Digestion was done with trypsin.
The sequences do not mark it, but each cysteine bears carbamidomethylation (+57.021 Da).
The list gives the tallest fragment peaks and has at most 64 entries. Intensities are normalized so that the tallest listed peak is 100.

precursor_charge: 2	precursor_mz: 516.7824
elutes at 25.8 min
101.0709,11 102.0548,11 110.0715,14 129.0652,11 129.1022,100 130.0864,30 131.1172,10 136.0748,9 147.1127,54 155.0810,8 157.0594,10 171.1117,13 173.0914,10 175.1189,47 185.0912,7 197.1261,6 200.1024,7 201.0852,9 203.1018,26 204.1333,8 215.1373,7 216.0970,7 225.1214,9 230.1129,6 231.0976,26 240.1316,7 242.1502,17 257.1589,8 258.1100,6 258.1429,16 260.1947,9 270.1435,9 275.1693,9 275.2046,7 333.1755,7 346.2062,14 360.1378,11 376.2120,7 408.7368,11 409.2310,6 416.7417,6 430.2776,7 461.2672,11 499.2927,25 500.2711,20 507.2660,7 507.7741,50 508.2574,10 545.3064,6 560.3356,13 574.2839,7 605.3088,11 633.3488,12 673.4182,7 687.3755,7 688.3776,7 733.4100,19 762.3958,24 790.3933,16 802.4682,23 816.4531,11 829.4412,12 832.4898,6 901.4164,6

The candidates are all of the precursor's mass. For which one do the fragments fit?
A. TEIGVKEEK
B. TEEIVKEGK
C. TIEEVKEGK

Option B.

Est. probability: 99%
Peak assignments: 102.05 -> E immonium, 129.10 -> y1-H2O, 130.09 -> y1-NH3, 147.11 -> y1, 203.10 -> a2, 204.13 -> y2, 231.10 -> b2, 333.18 -> y3, 360.14 -> b3, 461.27 -> y4, 507.77 -> precursor-H2O 2+, 560.34 -> y5, 673.42 -> y6, 802.47 -> y7, 829.44 -> b7